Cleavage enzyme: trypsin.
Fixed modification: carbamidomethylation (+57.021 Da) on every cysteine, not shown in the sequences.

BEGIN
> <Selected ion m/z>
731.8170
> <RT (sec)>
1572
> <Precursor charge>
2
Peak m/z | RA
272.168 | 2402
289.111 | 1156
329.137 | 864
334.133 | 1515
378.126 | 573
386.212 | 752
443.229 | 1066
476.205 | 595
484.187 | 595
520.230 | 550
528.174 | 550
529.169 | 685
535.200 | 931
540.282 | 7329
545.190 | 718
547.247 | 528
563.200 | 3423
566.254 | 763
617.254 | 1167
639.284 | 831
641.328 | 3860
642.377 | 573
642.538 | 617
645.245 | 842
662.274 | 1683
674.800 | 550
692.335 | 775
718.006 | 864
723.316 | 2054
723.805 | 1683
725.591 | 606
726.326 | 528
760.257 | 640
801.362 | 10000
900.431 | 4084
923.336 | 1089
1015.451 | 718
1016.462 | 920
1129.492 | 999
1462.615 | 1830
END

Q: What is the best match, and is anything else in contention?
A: DAFNDVCTPGNPR
Assignment confidence: very strong
Competing matches: none in contention

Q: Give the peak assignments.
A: y2 +PR at 272.168; y3 +N at 386.212; y4 +G at 443.229; y5 +P at 540.282; y6 +T at 641.328; y7 +C at 801.362; y8 +V at 900.431; y9 +D at 1015.451; y10 +N at 1129.492; b3 +DAF at 334.133; b5 +ND at 563.200; b6 +V at 662.274; b8 +CT at 923.336; b5-H2O at 545.190; b6-NH3 at 645.245; p-NH3++ at 723.316; p at 1462.615; int FNDV at 476.205